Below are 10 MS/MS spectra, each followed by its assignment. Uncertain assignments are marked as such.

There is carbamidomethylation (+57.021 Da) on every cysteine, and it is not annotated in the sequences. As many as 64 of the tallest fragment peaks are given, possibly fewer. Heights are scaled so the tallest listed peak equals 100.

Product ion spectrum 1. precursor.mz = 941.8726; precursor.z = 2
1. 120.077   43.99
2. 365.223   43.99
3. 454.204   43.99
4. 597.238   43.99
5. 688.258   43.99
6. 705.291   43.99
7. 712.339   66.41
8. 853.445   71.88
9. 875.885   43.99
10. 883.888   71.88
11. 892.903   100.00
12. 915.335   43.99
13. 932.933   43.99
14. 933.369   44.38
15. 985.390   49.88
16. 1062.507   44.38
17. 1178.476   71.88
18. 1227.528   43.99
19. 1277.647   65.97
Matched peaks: {"y3": 365.223, "y6": 712.339, "y10": 1178.476, "b6": 705.291, "y11-98": 1227.528, "b6-17": 688.258, "p-17(2+)": 933.369}
ID: QEDANFS(ph)NNAM(ox)AEAFK
Confidence: good
Mods: phosphorylation on S7 and oxidation on M11 | Mass error: +3.5 ppm | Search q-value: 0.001

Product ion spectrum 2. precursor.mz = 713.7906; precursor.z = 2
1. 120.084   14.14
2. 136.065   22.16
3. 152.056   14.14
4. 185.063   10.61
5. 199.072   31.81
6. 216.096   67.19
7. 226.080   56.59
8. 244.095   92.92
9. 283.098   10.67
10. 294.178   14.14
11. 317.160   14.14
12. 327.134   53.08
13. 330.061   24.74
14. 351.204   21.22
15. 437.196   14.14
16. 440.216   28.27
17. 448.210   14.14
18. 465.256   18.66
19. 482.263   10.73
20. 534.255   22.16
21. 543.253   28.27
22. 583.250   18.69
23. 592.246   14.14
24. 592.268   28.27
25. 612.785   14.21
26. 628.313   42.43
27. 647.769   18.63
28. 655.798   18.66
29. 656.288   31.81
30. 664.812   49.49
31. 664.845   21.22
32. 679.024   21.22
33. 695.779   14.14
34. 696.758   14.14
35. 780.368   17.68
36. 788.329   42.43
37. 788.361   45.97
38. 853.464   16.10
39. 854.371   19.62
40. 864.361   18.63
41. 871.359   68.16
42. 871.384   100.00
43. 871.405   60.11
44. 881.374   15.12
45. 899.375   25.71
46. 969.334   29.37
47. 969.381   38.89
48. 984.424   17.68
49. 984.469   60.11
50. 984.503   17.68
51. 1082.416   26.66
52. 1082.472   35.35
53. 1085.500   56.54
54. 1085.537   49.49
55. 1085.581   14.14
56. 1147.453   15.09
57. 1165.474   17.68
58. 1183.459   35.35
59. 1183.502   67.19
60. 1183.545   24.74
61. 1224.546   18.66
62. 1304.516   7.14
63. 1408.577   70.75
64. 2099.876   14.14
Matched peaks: {"y2": 294.178, "y3": 351.204, "y5": 628.313, "y6": 788.329, "y9": 1183.502, "y9(2+)": 592.246, "b2": 244.095, "y7-98": 871.384, "y8-98": 984.469, "y9-98": 1085.500, "y9-18": 1165.474, "y9-98(2+)": 543.253, "y9-18(2+)": 583.250, "y10-18(2+)": 647.769, "b2-18": 226.080, "b3-18": 327.134, "b4-18": 440.216, "b7-98": 864.361, "a2": 216.096, "p-98(2+)": 664.812, "imm(F)": 120.084}
ID: NETLT(ph)CYNGFK
Confidence: good
Competing matches: NET(ph)LTCYNGFK (speculative)
Mods: phosphorylation on T5 | Mass error: +2.1 ppm

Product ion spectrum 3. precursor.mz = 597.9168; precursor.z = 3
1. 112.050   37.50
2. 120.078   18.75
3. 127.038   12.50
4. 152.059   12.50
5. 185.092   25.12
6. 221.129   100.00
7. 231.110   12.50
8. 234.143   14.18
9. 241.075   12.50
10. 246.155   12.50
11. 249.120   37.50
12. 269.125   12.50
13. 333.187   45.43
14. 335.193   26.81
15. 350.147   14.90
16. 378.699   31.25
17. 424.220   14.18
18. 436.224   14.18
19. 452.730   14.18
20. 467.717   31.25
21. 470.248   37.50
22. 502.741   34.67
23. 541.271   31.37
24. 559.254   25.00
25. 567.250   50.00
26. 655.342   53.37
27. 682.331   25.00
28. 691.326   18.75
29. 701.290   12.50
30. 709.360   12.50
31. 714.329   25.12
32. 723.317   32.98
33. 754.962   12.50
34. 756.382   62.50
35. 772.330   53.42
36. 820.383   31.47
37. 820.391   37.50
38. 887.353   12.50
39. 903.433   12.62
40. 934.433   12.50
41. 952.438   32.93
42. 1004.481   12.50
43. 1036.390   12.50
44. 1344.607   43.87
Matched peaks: {"y2": 246.155, "y3": 333.187, "y4": 470.248, "y7": 756.382, "y9(2+)": 502.741, "y10(2+)": 567.250, "b2": 249.120, "y12-98": 1344.607, "y13-98(2+)": 723.317, "b2-18": 231.110, "a2": 221.129, "imm(F)": 120.078}
ID: TFTT(ph)QETM(ox)TNAHSAR
Confidence: tentative
Competing matches: TFT(ph)TQETM(ox)TNAHSAR (tentative); T(ph)FTTQETM(ox)TNAHSAR (speculative)

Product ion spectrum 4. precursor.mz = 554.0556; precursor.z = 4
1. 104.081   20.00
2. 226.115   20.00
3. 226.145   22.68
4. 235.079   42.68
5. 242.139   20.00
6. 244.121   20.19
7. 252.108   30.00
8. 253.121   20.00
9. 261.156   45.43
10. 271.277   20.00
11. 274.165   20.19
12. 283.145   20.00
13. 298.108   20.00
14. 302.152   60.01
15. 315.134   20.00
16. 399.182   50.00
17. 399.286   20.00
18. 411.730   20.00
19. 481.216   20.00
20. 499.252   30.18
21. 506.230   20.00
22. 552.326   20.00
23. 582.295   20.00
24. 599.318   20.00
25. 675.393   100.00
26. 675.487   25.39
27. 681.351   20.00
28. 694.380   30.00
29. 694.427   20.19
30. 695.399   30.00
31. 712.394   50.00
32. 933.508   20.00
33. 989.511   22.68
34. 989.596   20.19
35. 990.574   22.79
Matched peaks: {"y2": 261.156, "y6": 675.393, "y9": 989.511, "b2": 252.108, "b3": 399.182, "b6": 712.394, "b2-17": 235.079, "b4-17": 481.216, "b6-18": 694.380, "int. PGF": 302.152, "int. QGE": 315.134}
ID: NHFVTILGTIQGEQPGFINK
Confidence: good
Mods: none | Mass error: +13.2 ppm | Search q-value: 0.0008

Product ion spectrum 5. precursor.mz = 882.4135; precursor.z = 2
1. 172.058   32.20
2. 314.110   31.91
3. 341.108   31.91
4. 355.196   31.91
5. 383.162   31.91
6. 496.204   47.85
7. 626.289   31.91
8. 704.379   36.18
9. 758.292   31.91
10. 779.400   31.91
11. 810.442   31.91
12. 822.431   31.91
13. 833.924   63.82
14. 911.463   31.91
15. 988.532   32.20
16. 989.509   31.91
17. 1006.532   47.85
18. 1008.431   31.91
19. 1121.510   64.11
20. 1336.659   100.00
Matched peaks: {"y8": 1008.431, "y9": 1121.510, "y8-17(2+)": 496.204, "b7-17": 626.289}
ID: AGNGETILTSELY(ph)TSK
Confidence: speculative
Competing matches: AGNGETILTSELYTS(ph)K (speculative); AGNGETILTSELYT(ph)SK (speculative)

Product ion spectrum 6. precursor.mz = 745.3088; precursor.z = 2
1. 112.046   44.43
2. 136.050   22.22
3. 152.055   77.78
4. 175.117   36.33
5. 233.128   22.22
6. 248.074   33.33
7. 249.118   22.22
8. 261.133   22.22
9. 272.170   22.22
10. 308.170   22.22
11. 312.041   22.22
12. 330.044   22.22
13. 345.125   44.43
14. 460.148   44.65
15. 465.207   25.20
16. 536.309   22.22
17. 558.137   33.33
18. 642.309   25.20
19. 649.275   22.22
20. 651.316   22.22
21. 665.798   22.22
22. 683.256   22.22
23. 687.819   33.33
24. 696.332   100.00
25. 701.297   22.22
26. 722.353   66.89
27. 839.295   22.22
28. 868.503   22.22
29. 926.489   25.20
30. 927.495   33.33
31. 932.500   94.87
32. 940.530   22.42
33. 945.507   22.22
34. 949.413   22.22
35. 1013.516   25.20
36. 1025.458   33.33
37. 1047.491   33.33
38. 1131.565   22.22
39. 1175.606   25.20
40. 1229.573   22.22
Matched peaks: {"y1": 175.117, "y5": 651.316, "y6": 722.353, "y8": 932.500, "b4": 558.137, "b7": 839.295, "b3-98": 345.125, "b4-98": 460.148, "p-98(2+)": 696.332}
ID: S(ph)M(ox)QDPIADM(ox)LTR
Confidence: good
Mods: phosphorylation on S1, oxidation on M2 and oxidation on M9 | Mass error: +2.7 ppm | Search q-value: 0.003

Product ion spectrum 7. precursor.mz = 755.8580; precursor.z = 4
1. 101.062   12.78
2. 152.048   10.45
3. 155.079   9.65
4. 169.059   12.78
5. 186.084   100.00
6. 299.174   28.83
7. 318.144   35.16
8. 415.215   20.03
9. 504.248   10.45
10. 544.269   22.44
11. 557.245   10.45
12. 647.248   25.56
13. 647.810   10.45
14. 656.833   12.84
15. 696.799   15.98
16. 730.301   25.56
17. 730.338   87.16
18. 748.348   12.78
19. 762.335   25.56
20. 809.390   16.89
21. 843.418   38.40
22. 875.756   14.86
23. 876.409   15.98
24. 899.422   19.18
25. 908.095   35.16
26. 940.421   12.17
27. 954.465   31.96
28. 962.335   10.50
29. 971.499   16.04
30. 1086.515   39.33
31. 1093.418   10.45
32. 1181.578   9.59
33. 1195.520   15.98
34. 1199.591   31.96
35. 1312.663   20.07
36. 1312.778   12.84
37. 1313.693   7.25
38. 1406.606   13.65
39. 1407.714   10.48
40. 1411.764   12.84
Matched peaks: {"y3": 415.215, "y7": 843.418, "y9": 1086.515, "y10": 1199.591, "y11": 1312.663, "y11(2+)": 656.833, "y24(3+)": 908.095, "b2": 186.084, "b3": 299.174, "y10-18": 1181.578, "b2-17": 169.059}
ID: ANLPGY(ph)LGNCHSSGTVILDQLGEEHMK
Confidence: speculative
Competing matches: ANLPGYLGNCHS(ph)SGTVILDQLGEEHMK (speculative); ANLPGYLGNCHSS(ph)GTVILDQLGEEHMK (speculative)

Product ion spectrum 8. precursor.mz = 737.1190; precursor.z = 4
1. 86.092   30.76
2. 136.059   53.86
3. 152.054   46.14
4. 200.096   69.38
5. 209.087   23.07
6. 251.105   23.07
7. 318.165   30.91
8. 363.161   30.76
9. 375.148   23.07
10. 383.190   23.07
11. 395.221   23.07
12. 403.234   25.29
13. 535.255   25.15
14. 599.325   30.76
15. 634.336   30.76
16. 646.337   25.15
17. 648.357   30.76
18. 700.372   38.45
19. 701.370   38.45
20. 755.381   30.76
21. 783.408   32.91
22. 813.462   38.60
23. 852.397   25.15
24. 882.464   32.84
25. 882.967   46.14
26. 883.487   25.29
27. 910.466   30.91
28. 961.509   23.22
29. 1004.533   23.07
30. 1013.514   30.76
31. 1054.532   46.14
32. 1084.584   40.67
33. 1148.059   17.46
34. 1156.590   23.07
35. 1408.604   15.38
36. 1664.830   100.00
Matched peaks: {"y5": 599.325, "y6": 700.372, "y7": 813.462, "y9": 1013.514, "y10": 1084.584, "y16": 1664.830, "y17(2+)": 882.464, "y21(2+)": 1054.532, "y23(2+)": 1156.590, "b3": 363.161, "b6": 634.336, "y23-17(2+)": 1148.059, "y17(2+) iso1": 882.967}
ID: AQYSIAGM(ox)TSGVVVGTDHAAEAITGFFTK
Confidence: good
Mods: oxidation on M8 | Mass error: +6.5 ppm | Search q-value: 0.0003

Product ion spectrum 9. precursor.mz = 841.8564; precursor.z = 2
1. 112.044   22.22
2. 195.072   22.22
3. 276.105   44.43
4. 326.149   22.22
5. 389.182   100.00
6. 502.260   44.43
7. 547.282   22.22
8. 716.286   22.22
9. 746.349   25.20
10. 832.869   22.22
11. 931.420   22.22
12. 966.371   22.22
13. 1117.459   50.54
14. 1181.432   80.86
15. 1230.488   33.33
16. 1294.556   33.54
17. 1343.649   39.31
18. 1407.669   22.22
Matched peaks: {"y10": 1181.432, "b2": 276.105, "b3": 389.182, "b4": 502.260}
ID: M(ox)QLIGGTWY(ph)GGEM(ox)K
Confidence: tentative
Competing matches: M(ox)QLIGGT(ph)WYGGEM(ox)K (speculative)

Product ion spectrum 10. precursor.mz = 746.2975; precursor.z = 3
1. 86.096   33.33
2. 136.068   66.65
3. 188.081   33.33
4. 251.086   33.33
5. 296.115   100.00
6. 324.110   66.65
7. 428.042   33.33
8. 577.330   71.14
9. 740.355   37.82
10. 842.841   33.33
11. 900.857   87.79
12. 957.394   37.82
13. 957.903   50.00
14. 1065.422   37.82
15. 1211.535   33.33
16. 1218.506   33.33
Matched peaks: {"y10": 1218.506, "y15(2+)": 900.857, "y16(2+)": 957.394, "imm(L/I)": 86.096, "y16(2+) iso1": 957.903}
ID: CYISCYDGGHQAM(ox)EWSEK
Confidence: tentative

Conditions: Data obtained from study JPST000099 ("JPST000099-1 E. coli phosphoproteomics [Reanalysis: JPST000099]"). The sample was prepared from Escherichia coli. The protease here was trypsin. MS instrument: TripleTOF 5600.